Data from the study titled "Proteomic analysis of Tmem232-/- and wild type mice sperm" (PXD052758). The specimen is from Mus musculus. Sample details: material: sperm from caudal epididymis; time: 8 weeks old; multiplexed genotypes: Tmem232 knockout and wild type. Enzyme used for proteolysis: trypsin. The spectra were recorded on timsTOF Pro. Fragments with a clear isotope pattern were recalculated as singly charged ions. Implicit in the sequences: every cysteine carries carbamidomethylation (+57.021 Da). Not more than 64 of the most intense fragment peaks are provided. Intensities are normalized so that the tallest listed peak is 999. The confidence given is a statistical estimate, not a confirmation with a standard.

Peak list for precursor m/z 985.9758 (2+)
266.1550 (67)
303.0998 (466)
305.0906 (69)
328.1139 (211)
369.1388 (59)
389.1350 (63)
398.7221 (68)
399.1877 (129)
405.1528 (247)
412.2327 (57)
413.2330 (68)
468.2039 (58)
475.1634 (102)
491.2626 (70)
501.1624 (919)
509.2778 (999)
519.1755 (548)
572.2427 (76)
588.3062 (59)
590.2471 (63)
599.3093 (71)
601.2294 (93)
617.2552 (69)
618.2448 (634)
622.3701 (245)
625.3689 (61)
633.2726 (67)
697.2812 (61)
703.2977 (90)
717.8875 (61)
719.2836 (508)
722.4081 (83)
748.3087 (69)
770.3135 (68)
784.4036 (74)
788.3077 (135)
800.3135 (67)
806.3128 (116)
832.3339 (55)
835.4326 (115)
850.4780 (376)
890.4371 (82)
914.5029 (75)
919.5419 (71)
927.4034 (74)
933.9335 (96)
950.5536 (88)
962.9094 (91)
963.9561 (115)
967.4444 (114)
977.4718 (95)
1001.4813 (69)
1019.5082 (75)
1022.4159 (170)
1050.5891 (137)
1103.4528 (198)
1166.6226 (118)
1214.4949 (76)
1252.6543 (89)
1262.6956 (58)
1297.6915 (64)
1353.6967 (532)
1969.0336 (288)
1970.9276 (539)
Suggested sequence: [Acetyl]-METDVTSDTVEVLPQHK - confident, 99%
Mods: acetylation on the N-terminus
Chemical formula: C83H135N21O32S
Precursor mass error: +3.4 ppm
Bond coverage: 12 of 16
Source protein: Acyl-CoA dehydrogenase family member 11 (Acad11, Q80XL6)
Residues: 1-17
Organism: Mus musculus
Measured neutral mass: 1969.937 Da
Stretches of unproven order: M1-E2, E11-V12, Q15-K17
Fragment assignments: 303.10 = b2 | 412.23 = y3 | 501.16 = b4-H2O | 509.28 = y4 | 519.18 = b4 | 590.25 = a5 | 618.24 = b5 | 622.37 = y5 | 717.89 = y13-H2O++ | 719.28 = b6 | 784.40 = y14++ | 788.31 = b7-H2O | 806.31 = b7 | 850.48 = y7 | 890.44 = y16-H2O++ | 977.47 = precursor-NH3++ | 1022.42 = b9 | 1050.59 = y9 | 1103.45 = b10-H2O | 1252.65 = y11 | 1353.70 = y12 | 1970.93 = precursor